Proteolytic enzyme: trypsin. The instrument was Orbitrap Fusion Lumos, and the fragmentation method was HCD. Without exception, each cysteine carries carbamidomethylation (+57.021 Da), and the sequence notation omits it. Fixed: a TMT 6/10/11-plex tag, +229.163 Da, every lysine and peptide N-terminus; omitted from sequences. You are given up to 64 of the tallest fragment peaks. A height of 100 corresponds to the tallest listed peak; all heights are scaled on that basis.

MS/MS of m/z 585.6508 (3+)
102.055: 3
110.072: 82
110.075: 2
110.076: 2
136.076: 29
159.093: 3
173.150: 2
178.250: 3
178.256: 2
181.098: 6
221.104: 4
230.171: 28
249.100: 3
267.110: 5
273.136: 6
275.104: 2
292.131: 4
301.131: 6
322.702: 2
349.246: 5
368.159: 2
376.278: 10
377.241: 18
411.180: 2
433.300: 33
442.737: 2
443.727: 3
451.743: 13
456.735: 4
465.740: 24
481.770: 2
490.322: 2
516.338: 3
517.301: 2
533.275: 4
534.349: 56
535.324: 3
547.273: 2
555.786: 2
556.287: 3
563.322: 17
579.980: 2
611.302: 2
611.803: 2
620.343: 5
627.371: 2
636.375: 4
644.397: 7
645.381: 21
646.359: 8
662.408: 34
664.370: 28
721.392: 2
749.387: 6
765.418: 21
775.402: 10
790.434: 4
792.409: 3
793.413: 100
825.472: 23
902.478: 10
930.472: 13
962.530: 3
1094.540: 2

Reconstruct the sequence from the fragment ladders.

Converting the precursor at m/z 585.6508 (3+) to neutral mass gives 1753.931 Da.

With water plus a proton (19.018) as the starting point, the y ladder from the C-terminus reads:
y1 376.278: +357.260 = K(+229.16)
y2 433.300: +57.022 = G
y3 534.349: +101.049 = T
y4 662.408: +128.059 = Q
y5 825.472: +163.064 = Y
y6 962.530: +137.058 = H
Going from the last y ion to the whole peptide (MH+): 792.41 = residues not identified by this step

b ladder (N-terminus first), start = proton (1.007):
b1 377.241: +376.234 = F with the terminal +229.16
b2 563.322: +186.081 = W
b3 664.370: +101.048 = T
b4 793.413: +129.043 = E
b5 930.472: +137.059 = H

Answer: the peptide is FWTEHYQTGK, with calculated mass 1753.919 Da.

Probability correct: 99%
Annotation: {"376.278": "y1", "433.300": "y2", "534.349": "y3", "662.408": "y4", "825.472": "y5", "962.530": "y6", "481.770": "y6++", "377.241": "b1", "563.322": "b2", "664.370": "b3", "793.413": "b4", "930.472": "b5", "465.740": "b5++", "547.273": "b6++", "611.302": "b7++", "516.338": "y3-H2O", "644.397": "y4-H2O", "645.381": "y4-NH3", "322.702": "y4-H2O++", "646.359": "b3-H2O", "775.402": "b4-H2O", "456.735": "b5-H2O++", "349.246": "a1", "535.324": "a2", "636.375": "a3", "765.418": "a4", "902.478": "a5", "579.980": "precursor-NH3+++", "249.100": "internal-EH-H2O", "267.110": "internal-EH", "273.136": "internal-HY-CO", "292.131": "internal-YQ", "301.131": "internal-HY", "368.159": "internal-TEH", "102.055": "imm. E", "110.072": "imm. H", "136.076": "imm. Y", "159.093": "imm. W", "230.171": "whole tag", "611.803": "b7++ 13C"}